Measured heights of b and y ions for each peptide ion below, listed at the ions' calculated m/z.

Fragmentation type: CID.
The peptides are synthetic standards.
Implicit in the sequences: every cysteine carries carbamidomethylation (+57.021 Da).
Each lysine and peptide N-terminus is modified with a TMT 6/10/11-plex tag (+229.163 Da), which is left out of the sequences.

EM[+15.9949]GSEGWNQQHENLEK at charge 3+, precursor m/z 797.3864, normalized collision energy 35
376.276 500 y1
499.777 666 y6(2+)
505.318 666 y2
506.248 333 b2
618.402 500 y3
684.857 333 y9(2+)
732.445 999 y4
765.336 666 b11(2+)
777.897 333 y10(2+)
779.344 333 b5
806.407 166 y11(2+)
829.857 666 b12(2+)
836.366 166 b6
861.488 833 y5
886.878 500 b13(2+)
943.420 166 b14(2+)
998.547 666 y6
1007.942 166 b15(2+)
1022.445 333 b7
1392.605 166 b10

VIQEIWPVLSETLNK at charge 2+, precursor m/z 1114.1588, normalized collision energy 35
329.239 60 b1
376.276 70 y1
442.323 120 b2
490.319 60 y2
570.381 120 b3
603.403 30 y3
615.369 10 y9(2+)
699.424 529 b4
704.450 100 y4
708.408 10 y10(2+)
812.508 669 b5
833.493 60 y5
920.525 210 y6
998.587 539 b6
1033.609 130 y7
1095.640 90 b7
1132.677 50 y8
1194.708 80 b8
1229.730 999 y9
1307.792 60 b9
1394.824 20 b10
1415.810 549 y10
1523.867 20 b11
1528.894 130 y11
1624.915 10 b12
1657.936 80 y12
1737.999 10 b13
1785.995 40 y13
1852.042 30 b14
1899.079 50 y14

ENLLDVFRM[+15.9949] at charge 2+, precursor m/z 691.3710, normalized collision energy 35
359.213 60 b1
469.223 20 y3
473.256 40 b2
568.291 450 y4
586.340 80 b3
608.848 430 b8(2+)
683.318 90 y5
699.424 60 b4
796.402 30 y6
814.451 999 b5
909.486 20 y7
913.519 120 b6
1023.529 30 y8
1060.588 60 b7
1216.689 20 b8

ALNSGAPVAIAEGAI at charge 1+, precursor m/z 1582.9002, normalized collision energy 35
528.334 80 b3
615.366 120 b4
644.361 40 y7
672.388 360 b5
743.430 999 y8
840.478 170 b7
911.520 170 y10
939.546 659 b8
1010.583 769 b9
1123.667 929 b10
1169.616 10 y13
1194.704 440 b11
1282.700 10 y14
1323.747 679 b12
1380.768 330 b13
1451.806 649 b14

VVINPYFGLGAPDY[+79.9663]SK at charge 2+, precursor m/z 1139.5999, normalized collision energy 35
329.239 90 b1
376.276 60 y1
428.307 310 b2
463.308 40 y2
541.391 380 b3
608.794 40 y9(2+)
655.434 809 b4
706.337 380 y3
752.487 60 b5
812.387 30 y12(2+)
821.364 70 y4
869.408 10 y13(2+)
915.550 250 b6
918.417 999 y5
975.484 10 y15(2+)
989.454 190 y6
1046.476 649 y7
1062.619 480 b7
1119.640 170 b8
1159.560 120 y8
1216.581 509 y9
1232.724 480 b9
1289.745 260 b10
1360.783 669 b11
1363.650 280 y10
1457.835 20 b12
1526.713 230 y11
1572.862 240 b13
1623.766 709 y12
1737.809 160 y13
1815.892 20 b14
1850.893 110 y14
1902.924 20 b15
1949.961 80 y15